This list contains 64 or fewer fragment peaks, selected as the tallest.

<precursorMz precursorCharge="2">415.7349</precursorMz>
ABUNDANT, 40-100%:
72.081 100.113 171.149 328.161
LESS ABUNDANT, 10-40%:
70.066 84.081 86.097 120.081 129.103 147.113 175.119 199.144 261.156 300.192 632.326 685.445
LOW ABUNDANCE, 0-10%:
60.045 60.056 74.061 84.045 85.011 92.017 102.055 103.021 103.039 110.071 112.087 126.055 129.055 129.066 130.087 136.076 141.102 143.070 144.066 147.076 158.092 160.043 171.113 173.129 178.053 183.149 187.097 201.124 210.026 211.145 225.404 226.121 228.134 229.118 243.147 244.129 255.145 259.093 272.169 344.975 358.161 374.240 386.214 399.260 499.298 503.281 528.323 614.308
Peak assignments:
72.081	immonium V
84.045	immonium E-H2O
84.081	immonium K-NH3
86.097	immonium L/I
102.055	immonium E
129.103	y1-H2O
130.087	y1-NH3
147.113	y1
171.149	a2
199.144	b2
243.147	y2-H2O
244.129	y2-NH3
261.156	y2
300.192	a3
358.161	VEE internal
374.240	y3
503.281	y4
632.326	y5
Candidate peptides:
* VVEEINK 90%
Molecular formula: C36H63N9O13
Monoisotopic mass: 829.4545 Da
Share of listed intensity explained: 47%
Bond coverage: 5 of 6
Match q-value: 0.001
Observed mass: 829.455 Da
Order taken from the database: none

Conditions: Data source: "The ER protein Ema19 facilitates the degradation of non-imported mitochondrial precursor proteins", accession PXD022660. Species listed for the study: Chlamydomonas reinhardtii and Saccharomyces cerevisiae. Digestion of the proteins employed trypsin. Source instrument: Q Exactive HF. Peaks come from MaxQuant's processed lists, in which most multiply charged fragments are given as 1+.